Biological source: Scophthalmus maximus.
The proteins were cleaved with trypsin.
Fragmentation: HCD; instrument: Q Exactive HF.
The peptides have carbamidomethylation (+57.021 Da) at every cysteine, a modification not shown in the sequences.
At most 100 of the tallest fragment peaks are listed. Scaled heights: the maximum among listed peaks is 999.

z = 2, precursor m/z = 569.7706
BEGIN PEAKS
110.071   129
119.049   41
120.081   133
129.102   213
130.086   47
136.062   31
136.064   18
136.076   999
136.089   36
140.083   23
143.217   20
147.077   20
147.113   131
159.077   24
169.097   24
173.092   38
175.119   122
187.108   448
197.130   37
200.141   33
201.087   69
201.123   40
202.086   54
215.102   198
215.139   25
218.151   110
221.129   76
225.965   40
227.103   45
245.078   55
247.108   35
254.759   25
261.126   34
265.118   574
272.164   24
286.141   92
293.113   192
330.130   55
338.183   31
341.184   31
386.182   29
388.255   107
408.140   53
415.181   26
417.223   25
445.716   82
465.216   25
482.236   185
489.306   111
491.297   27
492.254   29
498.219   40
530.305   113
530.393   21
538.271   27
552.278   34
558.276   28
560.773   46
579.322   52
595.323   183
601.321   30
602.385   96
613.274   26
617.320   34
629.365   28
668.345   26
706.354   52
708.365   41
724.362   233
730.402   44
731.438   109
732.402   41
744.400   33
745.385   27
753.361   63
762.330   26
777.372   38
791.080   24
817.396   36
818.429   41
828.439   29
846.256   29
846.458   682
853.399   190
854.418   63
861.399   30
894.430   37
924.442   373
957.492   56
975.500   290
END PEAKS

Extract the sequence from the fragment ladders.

The precursor at m/z 569.7706 with charge 2+ has a neutral mass of 1137.527 Da.

From a start of water plus a proton (19.018), the y ions read from the C-terminal end:
y1 175.119: +156.101 = R
y2 338.183: +163.064 = Y
y4 482.236: +144.053 = a gap, perhaps G + S
y5 595.323: +113.087 = L/I
y6 724.362: +129.039 = E
y7 853.399: +129.037 = E
y8 924.442: +71.043 = A
Spacing between the final y ion and MH+: 214.09 = a gap, perhaps D + V

Reading from the N-terminal end, the b series starts at a proton (1.007):
b2 215.102: +214.095 = a gap, perhaps D + V
b3 286.141: +71.039 = A
b4 415.181: +129.040 = E

From these steps alone: <214.095>AEEL<144.053>YR. L is written for L/I.

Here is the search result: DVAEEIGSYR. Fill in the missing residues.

Gap 214.095 -> DV (214.095)
Gap 144.053 -> GS (144.053)
Calculated mass 1137.530 Da; observed 1137.527 Da.

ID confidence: 0.99
Fragment assignments: 136.076 [imm(Y)], 187.108 [a2], 924.442 [y8], 724.362 [y6], 215.102 [b2], 853.399 [y7], 482.236 [y4], 595.323 [y5], 175.119 [y1], 286.141 [b3], 330.130 [internal-AEE], 706.354 [y6-H2O], 560.773 [prec-H2O^2], 338.183 [y2], 415.181 [b4], 465.216 [y4-NH3]